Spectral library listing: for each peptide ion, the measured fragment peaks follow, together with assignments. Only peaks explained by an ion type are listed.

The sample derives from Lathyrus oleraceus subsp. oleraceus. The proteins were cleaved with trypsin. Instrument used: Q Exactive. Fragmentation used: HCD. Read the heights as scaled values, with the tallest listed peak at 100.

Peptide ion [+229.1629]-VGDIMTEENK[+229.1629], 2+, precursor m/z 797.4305
230.170=100.0 cleaved tag
501.287=62.6 b3
301.244=15.3 a1
329.238=13.2 b1
490.320=12.2 y2
376.276=11.3 y1
614.372=10.4 b4
619.360=8.3 y3
745.412=7.2 b5
748.405=6.3 y4
975.504=4.6 b7
980.493=4.3 y6
846.460=3.9 b6
849.451=3.9 y5
1265.620=3.6 y9
586.375=3.3 a4
386.260=3.3 b2
286.140=3.2 GDI internal
1093.578=3.2 y7
1104.543=2.8 b8
473.292=2.7 a3
717.418=2.7 a5
947.506=2.3 a7
818.462=2.1 a6
828.453=1.6 b6-H2O
1218.594=1.4 b9
231.098=1.3 TE internal
213.088=1.2 TE-H2O internal
Probability correct: 0.99

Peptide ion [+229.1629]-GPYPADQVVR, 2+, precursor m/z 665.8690
230.170=100.0 cleaved tag
547.308=66.8 b3
501.314=63.4 y4
175.119=55.9 y1
830.424=48.6 b6
519.313=30.0 a3
287.191=29.5 b1
284.124=28.3 PAD internal
412.182=22.2 PADQ internal
958.484=17.5 b7
259.197=16.2 a1
784.434=15.6 y7
257.161=14.4 y2-NH3
136.076=14.1 immonium Y
158.092=13.3 y1-NH3
715.398=11.8 b5
511.251=11.6 PADQV internal
233.128=10.9 PY-CO internal
483.304=10.1 y4-H2O
244.093=9.6 DQ internal
169.097=9.6 PA internal
1044.549=9.3 y9
484.286=8.3 y4-NH3
687.405=7.8 a5
261.124=7.7 PY internal
141.102=7.1 PA-CO internal
200.139=6.5 QV-CO internal
384.244=6.4 b2
274.187=6.3 y2
930.485=5.9 a7
767.406=5.8 y7-NH3
228.134=5.1 QV internal
343.161=5.0 DQV internal
112.087=4.7 immonium R-NH3
373.255=4.0 y3
Probability correct: 0.99

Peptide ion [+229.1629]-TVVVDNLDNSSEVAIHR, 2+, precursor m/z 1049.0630
331.218=100.0 b1
230.170=89.0 cleaved tag
430.286=67.9 b2
175.119=65.7 y1
1012.522=54.1 y9
529.355=48.8 b3
110.071=42.8 immonium H
501.360=35.0 a3
402.290=35.0 a2
303.222=27.8 a1
857.494=26.8 b6
743.446=24.1 b5
511.345=17.8 b3-H2O
295.151=17.7 y2-NH3
312.177=17.1 y2
Probability correct: 0.99

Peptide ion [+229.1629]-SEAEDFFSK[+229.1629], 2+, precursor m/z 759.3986
230.170=100.0 cleaved tag
761.352=46.7 b5
446.245=32.1 b2
463.308=21.9 y2
376.275=20.2 y1
317.202=16.5 b1
757.445=16.0 y4
418.250=13.3 a2
908.420=10.5 b6
646.325=10.3 b4
610.375=9.5 y3
517.282=8.7 b3
120.081=8.6 immonium F
289.207=8.5 a1
880.424=8.3 a6
618.329=6.4 a4
1027.495=5.1 a7
872.474=4.6 y5
489.288=4.1 a3
316.114=3.9 AED internal
1055.490=3.8 b7
1001.520=3.0 y6
750.398=2.4 parent-H2O++
245.077=2.4 ED internal
1072.553=2.3 y7
235.108=1.9 FS internal
1142.519=1.8 b8
201.087=1.8 EA internal
Probability correct: 0.99

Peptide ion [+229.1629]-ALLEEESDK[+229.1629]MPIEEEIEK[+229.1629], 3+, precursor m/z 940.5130
230.170=100.0 cleaved tag
301.207=37.7 b1
414.290=25.8 b2
376.275=21.1 y1
527.374=16.2 b3
505.319=14.2 y2
656.417=13.3 b4
737.414=12.5 b9++
273.212=11.3 a1
1116.563=9.7 b8
618.403=9.6 y3
1215.665=8.1 y8
785.459=7.2 b5
802.932=5.8 b10++
1005.526=5.3 y6
852.486=5.0 y10++
386.295=4.7 a2
747.445=4.2 y4
1101.573=3.8 b15++
876.491=3.7 y5
914.506=3.4 b6
Probability correct: 0.99

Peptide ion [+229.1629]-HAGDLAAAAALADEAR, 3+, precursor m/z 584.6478
305.661=100.0 b4++
610.315=93.5 b4
362.203=83.6 b5++
397.721=78.5 b6++
230.170=41.5 cleaved tag
246.156=36.1 y2
433.240=34.4 b7++
175.119=33.2 y1
375.198=29.1 y3
561.263=27.1 y5
674.346=22.2 y6
367.229=21.2 b1
723.398=18.8 b5
745.384=18.0 y7
816.422=17.3 y8
794.436=15.2 b6
143.082=14.2 AA internal
158.093=13.6 y1-NH3
214.118=12.2 AAA internal
110.072=11.4 immonium H
490.226=10.3 y4
185.128=10.1 LA internal
115.087=10.1 AA-CO internal
229.129=9.9 y2-NH3
887.454=9.3 y9
248.147=8.9 b3++
244.093=8.6 AGD internal
157.134=8.6 LA-CO internal
316.114=8.6 ADE internal
495.287=8.1 b3
245.077=7.5 DE internal
219.637=7.2 b2++
468.759=6.9 b8++
187.071=6.8 AD internal
339.233=6.7 a1
865.474=6.6 b7
438.267=6.2 b2
256.165=5.1 LAA internal
300.155=4.8 DLA internal
112.087=4.7 immonium R-NH3
958.493=4.5 y10
285.156=4.1 AAAA internal
357.189=4.0 y3-H2O
387.151=3.9 ADEA internal
695.404=3.5 a5
Probability correct: 0.99